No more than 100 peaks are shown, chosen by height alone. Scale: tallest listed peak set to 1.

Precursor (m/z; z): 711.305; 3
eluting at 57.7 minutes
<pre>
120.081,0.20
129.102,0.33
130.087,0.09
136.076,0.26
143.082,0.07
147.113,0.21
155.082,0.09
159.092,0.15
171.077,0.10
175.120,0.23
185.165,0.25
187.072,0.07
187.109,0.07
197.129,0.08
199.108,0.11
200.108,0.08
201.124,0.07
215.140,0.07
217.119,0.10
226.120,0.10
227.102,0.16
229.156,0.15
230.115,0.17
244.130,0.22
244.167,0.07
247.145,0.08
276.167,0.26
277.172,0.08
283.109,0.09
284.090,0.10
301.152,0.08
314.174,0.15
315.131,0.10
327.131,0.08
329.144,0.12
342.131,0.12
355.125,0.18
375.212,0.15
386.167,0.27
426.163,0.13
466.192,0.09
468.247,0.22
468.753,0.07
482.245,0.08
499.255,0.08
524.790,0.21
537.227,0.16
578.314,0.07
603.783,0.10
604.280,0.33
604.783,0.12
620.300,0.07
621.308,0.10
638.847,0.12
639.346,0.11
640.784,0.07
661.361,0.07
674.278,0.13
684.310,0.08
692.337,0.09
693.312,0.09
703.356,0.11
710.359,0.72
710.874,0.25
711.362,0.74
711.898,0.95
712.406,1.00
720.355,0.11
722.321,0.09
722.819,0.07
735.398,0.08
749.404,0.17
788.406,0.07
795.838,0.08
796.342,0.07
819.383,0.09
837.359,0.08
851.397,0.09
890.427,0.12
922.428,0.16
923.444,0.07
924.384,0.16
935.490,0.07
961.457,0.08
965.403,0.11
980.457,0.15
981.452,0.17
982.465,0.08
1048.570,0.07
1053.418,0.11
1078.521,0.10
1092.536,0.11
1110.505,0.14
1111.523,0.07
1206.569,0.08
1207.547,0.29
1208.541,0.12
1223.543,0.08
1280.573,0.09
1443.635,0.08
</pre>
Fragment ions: 175.120 y1 +R; 466.192 y3 +MC[Carbamidomethyl]; 537.227 y4 +A; 674.278 y5 +H; 837.359 y6 +Y; 924.384 y7 +S; 1053.418 y8 +E; 1223.543 y10 +GL; 1280.573 y11 +G; 640.784 y11 2+; 1443.635 y12 +Y; 722.321 y12 2+; 795.838 y13 2+ +M[Oxidation]; 965.403 y17-NH3 2+; 283.109 b3-H2O; 284.090 b3-NH3; 355.125 b4-NH3; 426.163 b5-NH3; 315.131 int. GDAA; 136.076 Imm-Y; 722.819 y12 2+ isotope; 796.342 y13 2+ isotope
Possible peptides:
1. QGDAAVM[Oxidation]YGGLESYHAMC[Carbamidomethyl]R [0.99]
Calculated mass: 2130.8921 Da | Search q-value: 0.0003 | Precursor neutral mass: 2130.893 Da | Order taken from the database: Q1-V6, G10-L11, M17-C18

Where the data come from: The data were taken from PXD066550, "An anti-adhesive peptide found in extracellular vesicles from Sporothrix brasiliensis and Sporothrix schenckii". Derived from Sporothrix sp. Protein cleavage by trypsin. Recorded with HCD fragmentation (instrument: Orbitrap Exploris 480).